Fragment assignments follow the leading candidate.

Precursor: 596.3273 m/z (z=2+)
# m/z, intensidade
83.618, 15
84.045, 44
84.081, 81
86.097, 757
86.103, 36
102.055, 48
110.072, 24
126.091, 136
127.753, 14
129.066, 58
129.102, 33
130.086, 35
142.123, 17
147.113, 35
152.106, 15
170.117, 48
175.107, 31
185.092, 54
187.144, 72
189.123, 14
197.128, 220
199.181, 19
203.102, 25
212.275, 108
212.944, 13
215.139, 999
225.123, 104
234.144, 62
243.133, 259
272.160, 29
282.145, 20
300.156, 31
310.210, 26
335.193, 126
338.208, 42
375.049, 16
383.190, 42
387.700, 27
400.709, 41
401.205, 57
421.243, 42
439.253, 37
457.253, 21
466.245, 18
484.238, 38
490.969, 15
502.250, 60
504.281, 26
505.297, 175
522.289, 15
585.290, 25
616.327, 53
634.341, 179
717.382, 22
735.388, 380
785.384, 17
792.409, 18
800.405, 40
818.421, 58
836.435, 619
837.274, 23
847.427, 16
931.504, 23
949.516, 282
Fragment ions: 215.139 -> a2; 86.097 -> imm. L/I; 836.435 -> y7; 735.388 -> y6; 949.516 -> y8; 243.133 -> b2; 634.341 -> y5; 505.297 -> y4; 126.091 -> imm. K(ac)-NH3; 335.193 -> y3; 225.123 -> b2-H2O; 84.081 -> imm. K-NH3; 234.144 -> y2; 502.250 -> internal-TTEK[Acetyl]; 818.421 -> y7-H2O; 401.205 -> internal-TEK[Acetyl]; 185.092 -> internal-TT-H2O; 616.327 -> y5-H2O; 102.055 -> a1; 84.045 -> imm. E-H2O; 383.190 -> internal-TEK[Acetyl]-H2O; 338.208 -> b3-H2O; 439.253 -> b4-H2O; 130.086 -> y1-NH3; 147.113 -> y1; 129.102 -> y1-H2O; 175.107 -> internal-TT-CO; 300.156 -> internal-EK[Acetyl]; 272.160 -> internal-K[Acetyl]T; 203.102 -> internal-TT; 931.504 -> y8-H2O; 717.382 -> y6-H2O; 282.145 -> internal-EK[Acetyl]-H2O
Sequences that fit:
- EIITTEK[Acetyl]TSK 99%
Intensity explained: 82%; Bonds covered: 8 of 9; Organism: Homo sapiens; Measured neutral mass: 1190.640 Da; Cleavage: one end was not made by the enzyme

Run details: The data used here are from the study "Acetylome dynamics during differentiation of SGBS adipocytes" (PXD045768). Biological source: Homo sapiens. Sample details: strain: SGBS; material: differentiating adipocytes (cells); treatment: adipogenic differentiation; extract: acetyl-lysine immunoaffinity enriched peptides. Cleavage enzyme: trypsin. For these measurements the instrument was Q Exactive HF.